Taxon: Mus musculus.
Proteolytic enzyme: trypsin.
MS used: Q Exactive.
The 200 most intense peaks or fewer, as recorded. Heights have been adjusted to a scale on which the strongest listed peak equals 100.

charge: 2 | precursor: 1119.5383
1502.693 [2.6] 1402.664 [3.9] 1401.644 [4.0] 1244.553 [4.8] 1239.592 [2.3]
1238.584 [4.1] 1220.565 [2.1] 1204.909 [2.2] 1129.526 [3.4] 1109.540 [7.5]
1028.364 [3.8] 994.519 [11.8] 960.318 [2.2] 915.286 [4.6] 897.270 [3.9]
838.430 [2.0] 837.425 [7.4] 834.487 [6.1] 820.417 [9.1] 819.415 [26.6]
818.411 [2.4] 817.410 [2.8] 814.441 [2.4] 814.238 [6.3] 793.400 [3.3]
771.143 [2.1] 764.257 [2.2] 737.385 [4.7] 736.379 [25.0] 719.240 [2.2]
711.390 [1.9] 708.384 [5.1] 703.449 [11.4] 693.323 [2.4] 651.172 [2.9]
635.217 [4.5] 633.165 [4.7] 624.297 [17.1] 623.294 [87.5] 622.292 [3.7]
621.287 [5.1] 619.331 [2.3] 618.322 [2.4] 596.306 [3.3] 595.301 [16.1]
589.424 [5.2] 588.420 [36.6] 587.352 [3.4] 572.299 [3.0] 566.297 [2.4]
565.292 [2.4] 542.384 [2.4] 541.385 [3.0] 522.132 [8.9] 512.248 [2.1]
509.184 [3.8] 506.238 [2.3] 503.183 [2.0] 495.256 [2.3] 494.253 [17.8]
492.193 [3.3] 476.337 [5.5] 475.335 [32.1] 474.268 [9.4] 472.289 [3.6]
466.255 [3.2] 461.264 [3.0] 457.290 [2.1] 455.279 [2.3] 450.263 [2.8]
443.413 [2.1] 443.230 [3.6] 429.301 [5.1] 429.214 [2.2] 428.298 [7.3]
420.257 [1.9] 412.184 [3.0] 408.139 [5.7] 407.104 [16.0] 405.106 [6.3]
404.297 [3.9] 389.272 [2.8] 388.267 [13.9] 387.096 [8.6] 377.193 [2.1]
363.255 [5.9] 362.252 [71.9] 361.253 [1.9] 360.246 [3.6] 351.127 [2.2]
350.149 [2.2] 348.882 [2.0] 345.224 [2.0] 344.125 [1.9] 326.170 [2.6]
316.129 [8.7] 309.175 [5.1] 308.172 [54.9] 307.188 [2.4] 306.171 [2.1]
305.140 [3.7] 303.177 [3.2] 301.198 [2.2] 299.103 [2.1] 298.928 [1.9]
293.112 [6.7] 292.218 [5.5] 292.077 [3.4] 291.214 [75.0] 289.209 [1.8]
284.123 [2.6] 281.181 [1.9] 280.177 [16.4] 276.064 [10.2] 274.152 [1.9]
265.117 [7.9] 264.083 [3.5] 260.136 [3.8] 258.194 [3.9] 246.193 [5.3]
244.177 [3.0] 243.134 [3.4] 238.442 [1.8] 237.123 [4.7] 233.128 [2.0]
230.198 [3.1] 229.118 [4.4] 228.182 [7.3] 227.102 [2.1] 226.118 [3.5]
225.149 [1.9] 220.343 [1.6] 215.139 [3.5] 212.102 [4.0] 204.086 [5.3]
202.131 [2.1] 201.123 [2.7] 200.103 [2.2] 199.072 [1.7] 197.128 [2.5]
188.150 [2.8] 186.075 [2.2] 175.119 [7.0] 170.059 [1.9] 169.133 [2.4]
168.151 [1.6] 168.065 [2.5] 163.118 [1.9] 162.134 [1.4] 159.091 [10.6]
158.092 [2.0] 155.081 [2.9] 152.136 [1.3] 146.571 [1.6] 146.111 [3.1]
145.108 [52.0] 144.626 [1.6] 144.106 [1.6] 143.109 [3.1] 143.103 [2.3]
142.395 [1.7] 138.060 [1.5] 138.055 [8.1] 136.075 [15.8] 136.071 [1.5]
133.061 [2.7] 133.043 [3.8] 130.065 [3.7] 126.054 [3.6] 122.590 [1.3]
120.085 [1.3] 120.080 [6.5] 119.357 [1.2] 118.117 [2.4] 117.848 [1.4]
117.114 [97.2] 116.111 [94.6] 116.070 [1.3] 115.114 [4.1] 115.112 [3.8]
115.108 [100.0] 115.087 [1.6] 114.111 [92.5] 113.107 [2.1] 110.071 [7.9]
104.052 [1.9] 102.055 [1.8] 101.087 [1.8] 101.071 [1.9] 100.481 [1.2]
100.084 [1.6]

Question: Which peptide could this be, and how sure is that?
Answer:
1) [iTRAQ4plex]-YWELTYEDC[Carbamidomethyl]MDLLAK[iTRAQ4plex]	0.99

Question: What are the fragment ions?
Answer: 102.06 -> E immonium; 104.05 -> M immonium; 114.11 -> tag reporter; 115.11 -> tag reporter; 115.11 -> tag reporter; 115.11 -> tag reporter; 116.11 -> tag reporter; 117.11 -> tag reporter; 118.12 -> tag reporter isotope; 133.04 -> C(cam) immonium; 136.08 -> Y immonium; 145.11 -> whole tag; 146.11 -> whole tag isotope; 159.09 -> W immonium; 197.13 -> int. LT-H2O; 201.12 -> int. DL-CO; 215.14 -> int. LT; 229.12 -> int. DL; 237.12 -> int. TY-CO; 243.13 -> int. EL; 264.08 -> int. C[Carbamidomethyl]M-CO; 265.12 -> int. TY; 276.06 -> int. DC[Carbamidomethyl]; 280.18 -> a1; 281.18 -> a1 isotope; 291.21 -> y1; 292.08 -> int. C[Carbamidomethyl]M; 292.22 -> y1 isotope; 293.11 -> int. YE; 308.17 -> b1; 309.18 -> b1 isotope; 316.13 -> int. WE; 345.22 -> y2-NH3; 362.25 -> y2; 363.26 -> y2 isotope; 387.10 -> int. EDC[Carbamidomethyl]-H2O; 405.11 -> int. EDC[Carbamidomethyl]; 407.10 -> int. DC[Carbamidomethyl]M; 408.14 -> int. YED; 429.21 -> int. WEL; 466.26 -> a2; 475.34 -> y3; 476.34 -> y3 isotope; 494.25 -> b2; 495.26 -> b2 isotope; 509.18 -> int. TYED; 522.13 -> int. DC[Carbamidomethyl]MD; 588.42 -> y4; 589.42 -> y4 isotope; 595.30 -> a3; 596.31 -> a3 isotope; 623.29 -> b3; 624.30 -> b3 isotope; 703.45 -> y5; 708.38 -> a4; 736.38 -> b4; 737.39 -> b4 isotope; 819.42 -> b5-H2O; 820.42 -> b5-H2O isotope; 834.49 -> y6; 837.43 -> b5; 838.43 -> b5 isotope; 994.52 -> y7; 1109.54 -> y8; 1129.53 -> b7; 1220.57 -> y9-H2O; 1238.58 -> y9; 1239.59 -> y9 isotope; 1244.55 -> b8; 1401.64 -> y10; 1502.69 -> y11

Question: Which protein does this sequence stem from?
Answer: Citrate synthase (Csl, Q80X68), residues 194 to 208.

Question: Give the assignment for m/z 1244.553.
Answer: m/z 1244.553: b8, the first 8 residues (YWELTYED), charge 1+.

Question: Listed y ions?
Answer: y1, y2, y3, y4, y5, y6, y7, y8, y9, y10 and y11.

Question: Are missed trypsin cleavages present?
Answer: Count: 0.